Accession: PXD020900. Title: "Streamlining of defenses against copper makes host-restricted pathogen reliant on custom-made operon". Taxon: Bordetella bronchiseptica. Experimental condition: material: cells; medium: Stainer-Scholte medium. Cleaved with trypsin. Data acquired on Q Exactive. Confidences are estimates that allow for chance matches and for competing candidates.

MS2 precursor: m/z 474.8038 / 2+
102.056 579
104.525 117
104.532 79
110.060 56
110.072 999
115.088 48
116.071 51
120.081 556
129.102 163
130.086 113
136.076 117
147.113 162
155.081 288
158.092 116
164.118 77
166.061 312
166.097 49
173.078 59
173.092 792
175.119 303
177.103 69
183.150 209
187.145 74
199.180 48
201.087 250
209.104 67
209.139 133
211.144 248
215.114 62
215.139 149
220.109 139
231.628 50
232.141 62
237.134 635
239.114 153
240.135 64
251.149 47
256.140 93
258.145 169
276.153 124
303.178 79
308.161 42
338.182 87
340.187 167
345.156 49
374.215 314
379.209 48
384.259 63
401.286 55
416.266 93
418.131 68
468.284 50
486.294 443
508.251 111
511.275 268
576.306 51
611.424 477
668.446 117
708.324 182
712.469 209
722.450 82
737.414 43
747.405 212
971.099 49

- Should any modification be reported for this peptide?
  None to report.

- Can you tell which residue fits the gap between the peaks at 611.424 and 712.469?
  The match is threonine (T): gap 101.045, residue mass 101.048.

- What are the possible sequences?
  VHTPLLLR (0.98)

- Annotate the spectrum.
  y1 175.119
y3 401.286
y5 611.424
y6 712.469
b2 237.134
b3 338.182
y1-17 158.092
y3-17 384.259
y7-18^2+ 416.266
a2 209.139
immonium H 110.072

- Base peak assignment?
  Ion: immonium H. m/z: 110.072. Corresponds to the immonium ion of histidine.

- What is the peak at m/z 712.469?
  The ion y6 accounts for m/z 712.469: the last 6 residues (TPLLLR), charge 1+.

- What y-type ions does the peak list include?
  y1, y3, y5 and y6.

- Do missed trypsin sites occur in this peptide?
  No, none.